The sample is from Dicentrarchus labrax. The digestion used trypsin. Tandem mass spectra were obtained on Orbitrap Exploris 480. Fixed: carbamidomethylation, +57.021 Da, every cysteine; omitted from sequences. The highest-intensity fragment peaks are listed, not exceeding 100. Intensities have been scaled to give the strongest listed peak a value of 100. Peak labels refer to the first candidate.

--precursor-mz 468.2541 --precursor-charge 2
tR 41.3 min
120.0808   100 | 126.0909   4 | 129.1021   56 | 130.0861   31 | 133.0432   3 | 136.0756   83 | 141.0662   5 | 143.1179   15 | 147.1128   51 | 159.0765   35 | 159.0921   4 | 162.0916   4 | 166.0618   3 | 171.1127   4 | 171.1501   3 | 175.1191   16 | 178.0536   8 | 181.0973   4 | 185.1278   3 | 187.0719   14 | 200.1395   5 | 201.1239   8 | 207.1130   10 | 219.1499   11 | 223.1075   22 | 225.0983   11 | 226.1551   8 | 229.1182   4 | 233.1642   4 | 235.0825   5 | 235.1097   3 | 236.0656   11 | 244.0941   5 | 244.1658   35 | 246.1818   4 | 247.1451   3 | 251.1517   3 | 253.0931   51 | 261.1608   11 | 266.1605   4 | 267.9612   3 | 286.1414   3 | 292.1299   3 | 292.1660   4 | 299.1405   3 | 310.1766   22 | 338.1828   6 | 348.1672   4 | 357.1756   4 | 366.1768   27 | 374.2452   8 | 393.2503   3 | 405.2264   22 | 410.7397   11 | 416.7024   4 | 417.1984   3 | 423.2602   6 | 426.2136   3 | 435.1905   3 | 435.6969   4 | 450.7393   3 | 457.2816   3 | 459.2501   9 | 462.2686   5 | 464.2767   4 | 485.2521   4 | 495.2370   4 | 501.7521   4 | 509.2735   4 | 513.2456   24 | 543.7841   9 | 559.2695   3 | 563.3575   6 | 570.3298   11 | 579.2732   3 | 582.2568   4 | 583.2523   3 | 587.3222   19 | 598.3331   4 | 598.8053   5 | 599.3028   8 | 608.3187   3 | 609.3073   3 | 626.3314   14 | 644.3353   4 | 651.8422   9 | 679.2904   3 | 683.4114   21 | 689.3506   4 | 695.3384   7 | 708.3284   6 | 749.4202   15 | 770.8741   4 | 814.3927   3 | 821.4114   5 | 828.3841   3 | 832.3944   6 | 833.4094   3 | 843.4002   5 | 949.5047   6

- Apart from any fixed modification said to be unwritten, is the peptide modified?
  No reportable modification.

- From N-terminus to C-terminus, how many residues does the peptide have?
  The peptide has 7 residues.

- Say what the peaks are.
  147.11 (y1+), 310.18 (y2+), 423.26 (y3+), 570.33 (y4+), 683.41 (y5+), 410.74 (y6++), 253.09 (b2+), 366.18 (b3+), 513.25 (b4+), 626.33 (b5+), 129.10 (y1-H2O+), 130.09 (y1-NH3+), 292.17 (y2-H2O+), 235.08 (b2-H2O+), 348.17 (b3-H2O+), 495.24 (b4-H2O+), 608.32 (b5-H2O+), 225.10 (a2+), 338.18 (a3+), 485.25 (a4+), 598.33 (a5+), 459.25 (precursor-H2O++), 233.16 (int. LF-CO), 251.15 (int. HL), 261.16 (int. LF), 374.25 (int. LFL), 120.08 (immonium F), 136.08 (immonium Y)

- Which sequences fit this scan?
  1. DHLFLYK, 0.99